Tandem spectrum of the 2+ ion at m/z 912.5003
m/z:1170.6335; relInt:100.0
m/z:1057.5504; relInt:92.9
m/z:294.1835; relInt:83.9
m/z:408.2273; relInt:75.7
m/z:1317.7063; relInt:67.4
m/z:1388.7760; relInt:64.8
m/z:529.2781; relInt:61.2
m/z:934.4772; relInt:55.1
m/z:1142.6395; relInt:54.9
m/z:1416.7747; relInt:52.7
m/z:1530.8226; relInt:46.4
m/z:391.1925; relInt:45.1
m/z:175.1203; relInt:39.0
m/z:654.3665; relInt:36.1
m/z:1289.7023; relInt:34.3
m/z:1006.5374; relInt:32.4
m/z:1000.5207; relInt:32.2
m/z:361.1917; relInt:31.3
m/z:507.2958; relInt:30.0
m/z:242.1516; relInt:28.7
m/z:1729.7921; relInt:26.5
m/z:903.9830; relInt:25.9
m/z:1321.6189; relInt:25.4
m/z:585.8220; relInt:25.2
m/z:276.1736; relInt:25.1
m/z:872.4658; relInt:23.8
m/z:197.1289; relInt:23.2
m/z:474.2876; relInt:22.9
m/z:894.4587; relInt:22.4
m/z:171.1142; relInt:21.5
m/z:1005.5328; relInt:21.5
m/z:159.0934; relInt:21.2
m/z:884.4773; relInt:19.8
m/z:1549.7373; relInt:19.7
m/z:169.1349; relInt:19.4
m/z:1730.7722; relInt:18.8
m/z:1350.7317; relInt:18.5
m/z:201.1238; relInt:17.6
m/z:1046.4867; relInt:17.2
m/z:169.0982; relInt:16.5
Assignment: GFLRPETAQGIFVNFK
Chance of being right: 99%
Other possibilities: nothing close
Elemental formula: C86H130N22O22
Bond coverage: 8 of 15
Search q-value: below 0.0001
Protein: Glycine--tRNA ligase (GlyRS, Q04451)
Species: Bombyx mori
Order not shown by the fragments: G1-R4, P5-A8, F15-K16
Peaks accounted for: GI internal = 171.1142; y2-H2O = 276.1736; y2 = 294.1835; FVN internal = 361.1917; y3 = 408.2273; b4 = 474.2876; y4 = 507.2958; b10++ = 529.2781; b11++ = 585.8220; y5 = 654.3665; b8 = 872.4658; p-NH3++ = 903.9830; b9 = 1000.5207; y9-NH3 = 1006.5374; b10 = 1057.5504; a11 = 1142.6395; b11 = 1170.6335; a12 = 1289.7023; b12 = 1317.7063; a13 = 1388.7760; b13 = 1416.7747; b14 = 1530.8226

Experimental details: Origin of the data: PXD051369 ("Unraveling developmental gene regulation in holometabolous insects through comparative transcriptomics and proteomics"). The sample derives from Bombyx mori. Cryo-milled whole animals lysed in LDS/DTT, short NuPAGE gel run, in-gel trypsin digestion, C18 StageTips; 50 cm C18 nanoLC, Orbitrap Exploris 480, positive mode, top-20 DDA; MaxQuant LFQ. Recorded for this sample: material: whole animal; time: egg, freshly laid (white); stage: egg. Digestion was done with trypsin. Precursors were fragmented using HCD; instrument: Orbitrap Exploris 480.